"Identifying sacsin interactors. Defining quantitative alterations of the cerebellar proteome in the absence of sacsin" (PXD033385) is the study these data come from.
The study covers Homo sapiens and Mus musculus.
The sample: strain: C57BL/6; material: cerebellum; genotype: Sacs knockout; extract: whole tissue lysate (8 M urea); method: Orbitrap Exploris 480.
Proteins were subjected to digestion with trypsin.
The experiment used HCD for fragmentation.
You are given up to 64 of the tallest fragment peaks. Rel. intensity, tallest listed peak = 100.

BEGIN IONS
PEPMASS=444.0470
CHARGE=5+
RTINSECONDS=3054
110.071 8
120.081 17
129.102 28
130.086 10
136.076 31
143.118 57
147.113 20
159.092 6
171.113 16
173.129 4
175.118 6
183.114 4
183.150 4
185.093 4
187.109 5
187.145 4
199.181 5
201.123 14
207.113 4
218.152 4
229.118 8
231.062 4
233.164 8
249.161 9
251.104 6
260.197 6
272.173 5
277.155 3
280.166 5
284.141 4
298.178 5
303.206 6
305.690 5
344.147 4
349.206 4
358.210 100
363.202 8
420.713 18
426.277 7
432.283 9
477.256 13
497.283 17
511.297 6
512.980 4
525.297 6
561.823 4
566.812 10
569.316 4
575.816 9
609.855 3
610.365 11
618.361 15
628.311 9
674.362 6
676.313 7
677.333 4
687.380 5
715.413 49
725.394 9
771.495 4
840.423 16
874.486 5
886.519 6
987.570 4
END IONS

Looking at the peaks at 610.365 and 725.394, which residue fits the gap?
The distance between the peaks is 115.029, which fits the residue mass of aspartate (D), 115.027.

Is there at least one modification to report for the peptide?
No, none to report.

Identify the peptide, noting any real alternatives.
YIRKPIDYTILDDIGHGVK [99%]

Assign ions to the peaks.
{"immonium H": 110.071, "y1-H2O": 129.102, "y1-NH3": 130.086, "immonium Y": 136.076, "y1": 147.113, "a2": 249.161, "b4-H2O++": 272.173, "b2": 277.155, "y3": 303.206, "y6++": 305.690, "int. LDD": 344.147, "y7++": 363.202, "y8++": 420.713, "y9++": 477.256, "y5": 497.283, "b8++": 525.297, "b9-H2O++": 566.812, "b9++": 575.816, "y6": 610.365, "y7": 725.394, "b6": 771.495, "y8": 840.423, "b7": 886.519}

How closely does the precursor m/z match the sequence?
theoretical_mz=444.0473; error=-0.7 ppm.